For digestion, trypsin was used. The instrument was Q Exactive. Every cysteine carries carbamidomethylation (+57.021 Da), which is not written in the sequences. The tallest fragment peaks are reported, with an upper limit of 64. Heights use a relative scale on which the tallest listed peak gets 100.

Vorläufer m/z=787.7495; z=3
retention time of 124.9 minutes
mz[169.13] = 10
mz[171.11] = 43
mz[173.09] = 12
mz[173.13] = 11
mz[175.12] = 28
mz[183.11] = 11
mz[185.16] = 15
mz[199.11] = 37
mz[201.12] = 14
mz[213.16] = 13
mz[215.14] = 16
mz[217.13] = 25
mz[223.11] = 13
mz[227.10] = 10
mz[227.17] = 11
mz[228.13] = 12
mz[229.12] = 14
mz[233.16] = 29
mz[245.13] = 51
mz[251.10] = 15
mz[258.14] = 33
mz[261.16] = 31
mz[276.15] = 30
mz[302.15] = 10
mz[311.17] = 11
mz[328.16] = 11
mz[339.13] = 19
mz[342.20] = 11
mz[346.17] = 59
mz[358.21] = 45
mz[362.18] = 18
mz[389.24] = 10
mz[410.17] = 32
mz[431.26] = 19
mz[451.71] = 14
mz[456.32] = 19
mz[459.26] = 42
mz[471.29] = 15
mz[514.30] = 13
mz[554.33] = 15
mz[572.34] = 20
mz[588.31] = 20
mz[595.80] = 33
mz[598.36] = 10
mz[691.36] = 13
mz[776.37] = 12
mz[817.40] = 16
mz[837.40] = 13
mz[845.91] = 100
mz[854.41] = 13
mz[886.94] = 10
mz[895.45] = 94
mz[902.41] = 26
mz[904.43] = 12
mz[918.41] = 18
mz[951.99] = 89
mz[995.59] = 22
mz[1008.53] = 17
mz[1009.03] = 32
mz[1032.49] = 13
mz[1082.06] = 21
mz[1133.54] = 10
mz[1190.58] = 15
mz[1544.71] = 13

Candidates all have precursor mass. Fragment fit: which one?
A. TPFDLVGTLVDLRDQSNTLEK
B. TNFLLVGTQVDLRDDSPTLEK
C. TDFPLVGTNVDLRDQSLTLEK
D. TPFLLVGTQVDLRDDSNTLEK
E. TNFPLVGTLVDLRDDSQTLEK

D, which is TPFLLVGTQVDLRDDSNTLEK. Matches (b and y ions) = 7 for A, 5 for B, 2 for C, 15 for D and 2 for E.

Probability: 0.99
Fragment assignments: a(2) 171.11, internal LV-CO 185.16, b(2) 199.11, internal DL-CO 201.12, internal LV 213.16, internal TL 215.14, internal PF-CO 217.13, internal LL 227.17, internal QV 228.13, internal DL 229.12, internal FL-CO 233.16, internal PF 245.13, y(2)-H2O 258.14, internal FL 261.16, y(2) 276.15, b(3)-H2O 328.16, b(3) 346.17, internal PFL 358.21, y(3) 389.24, a(4) 431.26, b(4) 459.26, internal PFLL 471.29, b(5)-H2O 554.33, b(5) 572.34, y(10)++ 595.80, y(6) 691.36, y(14)++ 817.40, y(15)-NH3++ 837.40, y(15)++ 845.91, y(16)-NH3++ 886.94, y(16)++ 895.45, y(17)++ 951.99, y(18)++ 1008.53, y(18)++ isotope 1009.03, y(19)++ 1082.06, y(10) 1190.58